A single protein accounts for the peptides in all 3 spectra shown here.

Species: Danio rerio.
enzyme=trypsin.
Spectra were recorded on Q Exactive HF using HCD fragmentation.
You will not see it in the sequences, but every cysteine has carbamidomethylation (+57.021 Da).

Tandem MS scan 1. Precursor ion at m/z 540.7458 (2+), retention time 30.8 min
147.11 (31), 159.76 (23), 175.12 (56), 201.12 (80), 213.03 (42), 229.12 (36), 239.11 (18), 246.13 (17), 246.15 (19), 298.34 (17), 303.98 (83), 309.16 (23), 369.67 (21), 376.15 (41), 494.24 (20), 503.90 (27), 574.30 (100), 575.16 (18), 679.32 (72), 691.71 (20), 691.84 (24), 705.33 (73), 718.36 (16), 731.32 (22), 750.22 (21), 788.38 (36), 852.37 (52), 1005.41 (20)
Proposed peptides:
* VEM[+15.9949]MGLNDR (95%)
Matched peaks:
147.11 31 unknown
159.76 23 unknown
175.12 56 y1
201.12 80 a2
213.03 42 unknown
229.12 36 b2
239.11 18 unknown
246.13 17 unknown
246.15 19 unknown
298.34 17 unknown
303.98 83 unknown
309.16 23 unknown
369.67 21 unknown
376.15 41 b3
494.24 20 unknown
503.90 27 unknown
574.30 100 y5
575.16 18 unknown
679.32 72 unknown
691.71 20 unknown
691.84 24 unknown
705.33 73 y6
718.36 16 unknown
731.32 22 unknown
750.22 21 unknown
788.38 36 unknown
852.37 52 y7
1005.41 20 unknown

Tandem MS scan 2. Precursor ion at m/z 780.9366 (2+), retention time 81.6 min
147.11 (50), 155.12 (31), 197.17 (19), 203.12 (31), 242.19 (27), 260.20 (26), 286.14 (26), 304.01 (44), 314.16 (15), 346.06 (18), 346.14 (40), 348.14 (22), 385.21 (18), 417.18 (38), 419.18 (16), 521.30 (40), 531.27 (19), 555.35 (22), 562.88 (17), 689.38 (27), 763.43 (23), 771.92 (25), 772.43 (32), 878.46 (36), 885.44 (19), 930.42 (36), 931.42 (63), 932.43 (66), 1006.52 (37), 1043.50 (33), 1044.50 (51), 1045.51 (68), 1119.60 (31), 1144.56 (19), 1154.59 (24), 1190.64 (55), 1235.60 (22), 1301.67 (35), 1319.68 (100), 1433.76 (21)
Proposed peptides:
* KIEALQDEINFLK (99%)
Matched peaks:
147.11 50 y1
155.12 31 unknown
197.17 19 unknown
203.12 31 unknown
242.19 27 b2
260.20 26 y2
286.14 26 unknown
304.01 44 unknown
314.16 15 unknown
346.06 18 unknown
346.14 40 unknown
348.14 22 unknown
385.21 18 unknown
417.18 38 unknown
419.18 16 unknown
521.30 40 y4
531.27 19 unknown
555.35 22 b5
562.88 17 unknown
689.38 27 unknown
763.43 23 y6
771.92 25 prec-H2O^2
772.43 32 prec-NH3^2
878.46 36 y7
885.44 19 unknown
930.42 36 unknown
931.42 63 unknown
932.43 66 unknown
1006.52 37 y8
1043.50 33 unknown
1044.50 51 unknown
1045.51 68 unknown
1119.60 31 y9
1144.56 19 unknown
1154.59 24 b10
1190.64 55 y10
1235.60 22 unknown
1301.67 35 b11
1319.68 100 y11
1433.76 21 unknown

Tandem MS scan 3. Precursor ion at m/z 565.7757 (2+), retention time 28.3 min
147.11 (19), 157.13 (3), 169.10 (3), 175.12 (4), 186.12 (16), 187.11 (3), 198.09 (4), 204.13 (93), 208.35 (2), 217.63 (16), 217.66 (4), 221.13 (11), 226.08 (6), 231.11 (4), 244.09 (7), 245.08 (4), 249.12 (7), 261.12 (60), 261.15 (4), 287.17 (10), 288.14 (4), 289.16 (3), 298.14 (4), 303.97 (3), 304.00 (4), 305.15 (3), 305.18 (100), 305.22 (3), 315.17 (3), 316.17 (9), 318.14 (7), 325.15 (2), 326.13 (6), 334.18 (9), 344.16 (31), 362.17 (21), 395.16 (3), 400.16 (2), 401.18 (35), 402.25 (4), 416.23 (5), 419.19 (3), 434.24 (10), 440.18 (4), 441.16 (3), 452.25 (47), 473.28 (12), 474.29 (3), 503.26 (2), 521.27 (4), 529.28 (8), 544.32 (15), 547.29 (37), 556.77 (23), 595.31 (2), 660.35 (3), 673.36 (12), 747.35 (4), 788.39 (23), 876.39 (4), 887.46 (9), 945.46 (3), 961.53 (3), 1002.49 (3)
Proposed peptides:
* QDVDEAALNR (99%)
Matched peaks:
147.11 19 unknown
157.13 3 unknown
169.10 3 unknown
175.12 4 y1
186.12 16 unknown
187.11 3 unknown
198.09 4 unknown
204.13 93 unknown
208.35 2 unknown
217.63 16 unknown
217.66 4 unknown
221.13 11 unknown
226.08 6 b2-H2O
231.11 4 unknown
244.09 7 b2
245.08 4 unknown
249.12 7 unknown
261.12 60 unknown
261.15 4 unknown
287.17 10 unknown
288.14 4 unknown
289.16 3 y2
298.14 4 unknown
303.97 3 unknown
304.00 4 unknown
305.15 3 unknown
305.18 100 unknown
305.22 3 unknown
315.17 3 a3
316.17 9 unknown
318.14 7 unknown
325.15 2 b3-H2O
326.13 6 b3-NH3
334.18 9 unknown
344.16 31 unknown
362.17 21 unknown
395.16 3 unknown
400.16 2 unknown
401.18 35 unknown
402.25 4 y3
416.23 5 unknown
419.19 3 unknown
434.24 10 unknown
440.18 4 b4-H2O
441.16 3 b4-NH3
452.25 47 unknown
473.28 12 y4
474.29 3 unknown
503.26 2 unknown
521.27 4 unknown
529.28 8 unknown
544.32 15 y5
547.29 37 unknown
556.77 23 prec-H2O^2
595.31 2 unknown
660.35 3 unknown
673.36 12 y6
747.35 4 unknown
788.39 23 y7
876.39 4 unknown
887.46 9 y8
945.46 3 unknown
961.53 3 unknown
1002.49 3 y9

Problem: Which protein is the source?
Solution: Glial fibrillary acidic protein (gfap, Q58EE9).

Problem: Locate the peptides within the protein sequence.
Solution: VEMMGLNDR (83-91), QDVDEAALNR (186-195), KIEALQDEINFLK (201-213).

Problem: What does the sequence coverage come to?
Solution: The peptides cover 32 of the 444 residues, i.e. 7%.